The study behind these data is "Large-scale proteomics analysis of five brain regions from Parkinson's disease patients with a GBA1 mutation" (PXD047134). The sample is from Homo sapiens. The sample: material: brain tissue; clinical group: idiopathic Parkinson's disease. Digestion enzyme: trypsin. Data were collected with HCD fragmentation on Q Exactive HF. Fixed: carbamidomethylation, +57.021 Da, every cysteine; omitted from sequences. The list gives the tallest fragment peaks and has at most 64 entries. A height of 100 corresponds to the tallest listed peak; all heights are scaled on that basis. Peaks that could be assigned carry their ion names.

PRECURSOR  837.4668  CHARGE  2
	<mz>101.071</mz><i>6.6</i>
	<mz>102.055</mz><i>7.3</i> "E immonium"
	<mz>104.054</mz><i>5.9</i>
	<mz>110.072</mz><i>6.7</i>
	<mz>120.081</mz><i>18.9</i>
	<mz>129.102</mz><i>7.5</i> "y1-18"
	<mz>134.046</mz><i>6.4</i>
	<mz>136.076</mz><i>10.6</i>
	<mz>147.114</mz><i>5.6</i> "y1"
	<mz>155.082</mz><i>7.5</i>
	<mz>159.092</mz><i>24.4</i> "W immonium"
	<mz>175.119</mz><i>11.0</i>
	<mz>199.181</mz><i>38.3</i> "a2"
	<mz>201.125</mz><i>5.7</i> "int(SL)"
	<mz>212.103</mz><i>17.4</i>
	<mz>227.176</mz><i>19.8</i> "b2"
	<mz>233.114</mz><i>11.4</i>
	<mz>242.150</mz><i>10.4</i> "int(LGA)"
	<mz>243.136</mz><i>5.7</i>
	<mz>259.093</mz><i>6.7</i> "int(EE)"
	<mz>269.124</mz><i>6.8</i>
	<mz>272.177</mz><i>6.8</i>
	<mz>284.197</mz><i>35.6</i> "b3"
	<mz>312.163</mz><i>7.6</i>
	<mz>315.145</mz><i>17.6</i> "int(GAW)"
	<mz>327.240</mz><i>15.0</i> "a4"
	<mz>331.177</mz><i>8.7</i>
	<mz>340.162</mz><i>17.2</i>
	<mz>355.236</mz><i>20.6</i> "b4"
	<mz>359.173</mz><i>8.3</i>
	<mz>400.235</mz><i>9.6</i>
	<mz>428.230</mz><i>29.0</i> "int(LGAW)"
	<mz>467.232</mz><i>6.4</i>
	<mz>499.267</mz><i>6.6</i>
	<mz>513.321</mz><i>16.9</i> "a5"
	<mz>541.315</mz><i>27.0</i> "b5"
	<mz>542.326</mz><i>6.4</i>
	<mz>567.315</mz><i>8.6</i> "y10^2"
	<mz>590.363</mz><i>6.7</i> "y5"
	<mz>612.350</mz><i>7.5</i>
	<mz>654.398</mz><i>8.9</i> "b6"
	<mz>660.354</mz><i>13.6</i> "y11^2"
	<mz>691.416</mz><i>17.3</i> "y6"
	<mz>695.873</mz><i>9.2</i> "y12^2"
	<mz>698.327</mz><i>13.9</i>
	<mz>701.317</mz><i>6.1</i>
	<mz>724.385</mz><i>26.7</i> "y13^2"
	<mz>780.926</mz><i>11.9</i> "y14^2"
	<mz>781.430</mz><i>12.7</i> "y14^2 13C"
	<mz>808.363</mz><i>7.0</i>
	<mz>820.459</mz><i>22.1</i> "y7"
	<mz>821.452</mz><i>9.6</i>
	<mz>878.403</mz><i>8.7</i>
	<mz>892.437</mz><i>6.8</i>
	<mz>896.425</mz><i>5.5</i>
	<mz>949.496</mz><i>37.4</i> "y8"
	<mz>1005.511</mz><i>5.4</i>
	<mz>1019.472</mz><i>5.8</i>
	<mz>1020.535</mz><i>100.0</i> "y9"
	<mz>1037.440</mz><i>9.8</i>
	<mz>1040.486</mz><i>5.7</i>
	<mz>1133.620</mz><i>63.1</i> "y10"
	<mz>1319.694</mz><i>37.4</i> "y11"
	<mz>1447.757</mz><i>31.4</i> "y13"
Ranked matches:
1) ILGAWLAEETSSLRK (high, 99%)
Molecular formula: C75H124N20O23 | Calculated monoisotopic mass: 1672.9148 Da | Precursor error: +2.5 ppm | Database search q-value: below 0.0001 | Source protein: Neurochondrin (NCDN, Q9UBB6) | Position in protein: 398-412 | Residues the ladder does not order: S11-R14